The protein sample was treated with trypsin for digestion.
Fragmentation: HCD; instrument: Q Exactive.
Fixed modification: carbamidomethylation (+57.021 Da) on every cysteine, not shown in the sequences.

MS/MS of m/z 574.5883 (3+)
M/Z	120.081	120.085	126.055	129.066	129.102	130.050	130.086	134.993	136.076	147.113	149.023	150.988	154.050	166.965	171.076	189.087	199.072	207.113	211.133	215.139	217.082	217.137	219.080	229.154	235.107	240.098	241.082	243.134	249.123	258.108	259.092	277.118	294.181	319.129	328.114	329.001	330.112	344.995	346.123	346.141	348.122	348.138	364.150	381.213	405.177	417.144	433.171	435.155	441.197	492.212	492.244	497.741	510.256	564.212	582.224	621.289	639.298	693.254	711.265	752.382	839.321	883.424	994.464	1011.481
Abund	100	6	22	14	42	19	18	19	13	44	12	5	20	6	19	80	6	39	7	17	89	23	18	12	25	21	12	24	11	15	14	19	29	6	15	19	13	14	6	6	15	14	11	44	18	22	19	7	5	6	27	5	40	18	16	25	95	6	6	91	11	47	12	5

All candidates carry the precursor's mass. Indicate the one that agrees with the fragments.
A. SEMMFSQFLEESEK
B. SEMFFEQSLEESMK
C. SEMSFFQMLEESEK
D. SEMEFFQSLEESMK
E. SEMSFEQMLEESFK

E, sequence SEMSFEQMLEESFK.

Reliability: very strong
Ion assignments:
m/z 120.081: immonium F
m/z 129.102: y1-H2O
m/z 130.086: y1-NH3
m/z 147.113: y1
m/z 189.087: a2
m/z 199.072: b2-H2O
m/z 207.113: SF-CO internal
m/z 215.139: LE-CO internal
m/z 217.082: b2
m/z 219.080: MS internal
m/z 235.107: SF internal
m/z 240.098: EQ-H2O internal
m/z 241.082: EE-H2O internal
m/z 243.134: LE internal
m/z 249.123: FE-CO internal
m/z 258.108: EQ internal
m/z 259.092: EE internal
m/z 277.118: FE internal
m/z 294.181: y2
m/z 328.114: EES-H2O internal
m/z 330.112: b3-H2O
m/z 346.123: EES internal
m/z 346.141: SFE-H2O internal
m/z 348.122: b3
m/z 364.150: SFE internal
m/z 381.213: y3
m/z 405.177: FEQ internal
m/z 417.144: b4-H2O
m/z 435.155: b4
m/z 492.212: SFEQ internal
m/z 492.244: y4-H2O
m/z 510.256: y4
m/z 564.212: b5-H2O
m/z 582.224: b5
m/z 621.289: y5-H2O
m/z 639.298: y5
m/z 693.254: b6-H2O
m/z 711.265: b6
m/z 752.382: y6
m/z 839.321: b7
m/z 883.424: y7
m/z 994.464: y8-NH3
m/z 1011.481: y8